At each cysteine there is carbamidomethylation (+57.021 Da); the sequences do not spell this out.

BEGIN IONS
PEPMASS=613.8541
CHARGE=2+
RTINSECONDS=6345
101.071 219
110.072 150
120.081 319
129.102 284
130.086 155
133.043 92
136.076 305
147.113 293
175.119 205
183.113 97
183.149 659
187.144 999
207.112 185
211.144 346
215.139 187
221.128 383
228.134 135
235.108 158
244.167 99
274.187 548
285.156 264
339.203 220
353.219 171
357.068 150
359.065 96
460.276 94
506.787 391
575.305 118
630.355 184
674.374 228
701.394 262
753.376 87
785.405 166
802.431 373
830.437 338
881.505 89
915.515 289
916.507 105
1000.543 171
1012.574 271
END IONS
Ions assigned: 147.113 [y1 +K]; 460.276 [y4 +EAL]; 575.305 [y5 +D]; 674.374 [y6 +V]; 802.431 [y7 +Q]; 915.515 [y8 +L]; 1012.574 [y9 +P]; 506.787 [y9^2]; 215.139 [b2 +TL]; 129.102 [y1-H2O]; 130.086 [y1-NH3]; 785.405 [y7-NH3]; 187.144 [a2]; 339.203 [internal PLQ]; 101.071 [Imm-Q]
Proposed sequence: TLPLQVDEALK
Reliability: secure, 99%
Mods: none | Chemical formula: C55H95N13O18 | Share of listed intensity explained: 43% | Bond coverage: 7 of 10 | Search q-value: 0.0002 | Source protein: Uncharacterized protein (CHLRE_10g430700v5, A0A2K3D9U8) | Residues: 530-540 | Protein's organism: Chlamydomonas reinhardtii | Order taken from the database: T1-L2, E8-L10
Probable second peptide in the scan: LNGLEAALGDVR (2+), giving 175.119 [y1]; 228.134 [b2]; 274.187 [y2]; 285.156 [b3]; 630.355 [y6]; 701.394 [y7]; 830.437 [y8]; 1000.543 [y10]

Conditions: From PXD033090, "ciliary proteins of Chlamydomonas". Organism of origin: Chlamydomonas reinhardtii. Experimental condition: strain: 21gr (CC-1690, mt+); genotype: wild type; material: cilia. Digested with trypsin. Instrument: Q Exactive HF, HCD.